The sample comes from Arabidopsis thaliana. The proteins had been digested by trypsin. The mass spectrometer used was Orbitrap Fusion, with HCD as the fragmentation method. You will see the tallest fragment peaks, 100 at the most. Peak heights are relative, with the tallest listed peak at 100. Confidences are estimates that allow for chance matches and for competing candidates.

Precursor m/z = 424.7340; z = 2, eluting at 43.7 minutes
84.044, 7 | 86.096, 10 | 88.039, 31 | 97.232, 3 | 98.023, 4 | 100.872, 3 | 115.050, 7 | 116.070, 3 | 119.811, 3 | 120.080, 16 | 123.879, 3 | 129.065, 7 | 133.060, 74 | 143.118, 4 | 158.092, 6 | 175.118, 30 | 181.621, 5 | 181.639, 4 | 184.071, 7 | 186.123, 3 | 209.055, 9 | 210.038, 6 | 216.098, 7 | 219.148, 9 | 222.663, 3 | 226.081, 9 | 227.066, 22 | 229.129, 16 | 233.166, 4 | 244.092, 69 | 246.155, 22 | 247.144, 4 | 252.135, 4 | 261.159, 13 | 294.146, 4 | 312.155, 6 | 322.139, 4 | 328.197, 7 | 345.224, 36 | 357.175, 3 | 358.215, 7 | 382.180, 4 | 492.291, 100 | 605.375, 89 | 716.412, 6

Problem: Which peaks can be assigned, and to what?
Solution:
mz,ion
84.044,immonium Q-NH3
86.096,immonium L/I
88.039,a1
120.080,immonium F
158.092,y1-NH3
175.118,y1
216.098,a2
219.148,int FV-CO
226.081,b2-H2O
227.066,b2-NH3
229.129,y2-NH3
233.166,int LF-CO
244.092,b2
246.155,y2
247.144,int FV
261.159,int LF
328.197,y3-NH3
345.224,y3
357.175,b3
492.291,y4
605.375,y5
716.412,y6-NH3

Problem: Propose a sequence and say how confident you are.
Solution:
1. DQLFVAR (prob. 99%)

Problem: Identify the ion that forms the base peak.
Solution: The peak at m/z 492.291 is the ion y4, which here means the last 4 residues (FVAR), charge 1+.

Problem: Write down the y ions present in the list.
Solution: y1, y2, y3, y4 and y5.

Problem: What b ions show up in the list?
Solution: b2 and b3.

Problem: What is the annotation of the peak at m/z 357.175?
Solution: m/z 357.175 is labelled b3, which refers to the first 3 residues (DQL), charge 1+.